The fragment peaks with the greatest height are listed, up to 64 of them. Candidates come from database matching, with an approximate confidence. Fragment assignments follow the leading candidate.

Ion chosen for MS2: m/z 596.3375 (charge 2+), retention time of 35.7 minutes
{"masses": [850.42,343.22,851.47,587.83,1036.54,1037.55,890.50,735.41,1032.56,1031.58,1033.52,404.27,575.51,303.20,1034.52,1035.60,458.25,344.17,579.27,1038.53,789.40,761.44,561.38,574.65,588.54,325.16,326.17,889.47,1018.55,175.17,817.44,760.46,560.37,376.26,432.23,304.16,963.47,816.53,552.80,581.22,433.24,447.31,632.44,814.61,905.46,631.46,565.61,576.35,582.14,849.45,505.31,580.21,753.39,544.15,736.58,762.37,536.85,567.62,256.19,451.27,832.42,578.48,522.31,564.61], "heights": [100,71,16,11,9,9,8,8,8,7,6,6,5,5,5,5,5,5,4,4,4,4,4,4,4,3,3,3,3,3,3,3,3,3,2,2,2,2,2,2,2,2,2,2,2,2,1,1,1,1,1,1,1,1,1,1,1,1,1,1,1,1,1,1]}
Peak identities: 175.17 is y_1 +R | 303.20 is y_2 +Q | 432.23 is y_3 +E | 561.38 is y_4 +E | 816.53 is y_7 +AIA | 376.26 is b_1 +(+304.21)-A | 560.37 is b_3 +AI | 760.46 is b_5 +AE | 889.47 is b_6 +E
Suggested sequence: (+304.21)-AAIAEEQR
ID confidence: probable, 90%
Runners-up: n/a
PTMs: a TMTpro tag on the N-terminus
Mass error: +2.1 ppm
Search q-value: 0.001
Observed mass: 1190.660 Da
Residues the ladder does not order: A2-I3

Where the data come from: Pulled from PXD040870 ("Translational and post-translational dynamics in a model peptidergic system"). Origin (species): Rattus norvegicus. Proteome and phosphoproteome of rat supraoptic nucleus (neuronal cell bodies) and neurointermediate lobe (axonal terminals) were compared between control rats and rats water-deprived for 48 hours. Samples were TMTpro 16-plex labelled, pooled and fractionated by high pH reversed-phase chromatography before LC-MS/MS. Sample details: strain: Sprague Dawley; material: supraoptic nucleus (neuronal cell bodies); group: treatments mixed within TMT plex: control and 48 h water deprivation; fraction: 12. The enzyme used for digestion was trypsin. Fragmentation by CID; spectra measured on Orbitrap Fusion Lumos. Fragment m/z values are accurate only to about 0.5.